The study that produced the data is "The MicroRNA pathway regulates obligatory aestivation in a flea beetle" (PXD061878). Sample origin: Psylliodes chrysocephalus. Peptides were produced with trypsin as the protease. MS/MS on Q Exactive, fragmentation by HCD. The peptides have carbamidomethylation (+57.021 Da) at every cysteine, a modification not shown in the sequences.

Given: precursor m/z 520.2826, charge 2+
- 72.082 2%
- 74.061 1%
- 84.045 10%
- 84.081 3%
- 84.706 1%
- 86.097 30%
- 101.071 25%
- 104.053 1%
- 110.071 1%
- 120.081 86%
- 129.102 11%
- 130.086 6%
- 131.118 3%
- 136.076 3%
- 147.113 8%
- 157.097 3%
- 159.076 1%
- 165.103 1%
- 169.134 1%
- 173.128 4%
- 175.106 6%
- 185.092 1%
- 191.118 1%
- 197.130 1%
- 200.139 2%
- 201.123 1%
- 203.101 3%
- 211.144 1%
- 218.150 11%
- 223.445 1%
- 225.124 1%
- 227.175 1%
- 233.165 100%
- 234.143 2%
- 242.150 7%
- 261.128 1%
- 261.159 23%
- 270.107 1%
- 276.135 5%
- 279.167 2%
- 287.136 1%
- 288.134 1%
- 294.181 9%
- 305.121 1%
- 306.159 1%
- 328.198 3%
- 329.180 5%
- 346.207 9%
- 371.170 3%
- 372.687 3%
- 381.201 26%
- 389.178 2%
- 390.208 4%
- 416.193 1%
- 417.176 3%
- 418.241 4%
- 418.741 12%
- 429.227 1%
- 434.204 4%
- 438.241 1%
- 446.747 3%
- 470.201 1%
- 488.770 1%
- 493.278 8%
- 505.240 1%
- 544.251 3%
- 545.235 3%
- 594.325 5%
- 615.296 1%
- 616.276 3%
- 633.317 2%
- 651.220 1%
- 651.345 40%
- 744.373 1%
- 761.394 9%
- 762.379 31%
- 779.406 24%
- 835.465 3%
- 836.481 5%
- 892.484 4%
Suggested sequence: FLQGTFQAK, 99%
Modified residues: none; Formula: C49H74N12O13; Theoretical neutral mass: 1038.5498 Da; Error: +0.8 ppm; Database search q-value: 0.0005; Protein's organism: Psylliodes chrysocephalus
Explained peaks:
| m/z | ion |
|---|---|
| 147.113 | y1 +K |
| 218.150 | y2 +A |
| 346.207 | y3 +Q |
| 493.278 | y4 +F |
| 594.325 | y5 +T |
| 651.345 | y6 +G |
| 779.406 | y7 +Q |
| 390.208 | y7++ |
| 892.484 | y8 +L |
| 446.747 | y8++ |
| 261.159 | b2 +FL |
| 129.102 | y1-H2O |
| 130.086 | y1-NH3 |
| 200.139 | y2-H2O |
| 201.123 | y2-NH3 |
| 328.198 | y3-H2O |
| 329.180 | y3-NH3 |
| 761.394 | y7-H2O |
| 762.379 | y7-NH3 |
| 381.201 | y7-H2O++ |
| 233.165 | a2 |
| 159.076 | internal GT |
| 242.150 | internal LQ |
| 276.135 | internal FQ |
| 287.136 | internal QGT |
| 434.204 | internal QGTF |
| 74.061 | Imm-T |
| 84.045 | Imm-Q-NH3 |
| 84.081 | Imm-K-NH3 |
| 86.097 | Imm-L/I |
| 101.071 | Imm-Q |
| 120.081 | Imm-F |